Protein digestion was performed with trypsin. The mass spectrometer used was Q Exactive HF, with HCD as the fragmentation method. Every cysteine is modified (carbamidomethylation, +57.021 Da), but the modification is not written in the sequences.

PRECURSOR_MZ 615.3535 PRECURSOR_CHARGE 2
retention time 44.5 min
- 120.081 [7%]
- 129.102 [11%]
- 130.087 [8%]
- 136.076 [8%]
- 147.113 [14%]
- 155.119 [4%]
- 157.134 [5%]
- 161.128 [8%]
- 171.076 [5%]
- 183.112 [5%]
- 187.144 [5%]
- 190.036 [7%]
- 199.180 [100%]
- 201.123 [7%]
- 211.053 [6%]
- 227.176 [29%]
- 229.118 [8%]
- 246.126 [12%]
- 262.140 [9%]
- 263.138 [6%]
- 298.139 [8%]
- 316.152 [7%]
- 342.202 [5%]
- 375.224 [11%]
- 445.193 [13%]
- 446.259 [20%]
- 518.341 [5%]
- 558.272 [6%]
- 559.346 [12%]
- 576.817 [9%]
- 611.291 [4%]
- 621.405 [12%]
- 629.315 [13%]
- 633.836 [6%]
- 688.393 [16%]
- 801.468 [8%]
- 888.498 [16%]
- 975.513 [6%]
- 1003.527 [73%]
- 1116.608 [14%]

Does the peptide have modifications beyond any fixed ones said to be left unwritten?
Nope.

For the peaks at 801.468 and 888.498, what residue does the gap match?
The gap is 87.030, which matches serine (S), residue mass 87.032.

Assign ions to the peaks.
mz,ion
147.113,y1+
262.140,y2+
375.224,y3+
446.259,y4+
559.346,y5+
688.393,y6+
801.468,y7+
888.498,y8+
1003.527,y9+
1116.608,y10+
227.176,b2+
342.202,b3+
129.102,y1-H2O+
130.087,y1-NH3+
199.180,a2+
183.112,internal SL-H2O
201.123,internal SL
229.118,internal ID
298.139,internal IDS-H2O
316.152,internal IDS
445.193,internal DSLE

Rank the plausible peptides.
IIDSLELALDK (high, 99%)

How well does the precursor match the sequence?
The deviation from the calculated m/z of 615.3530 is +0.8 ppm.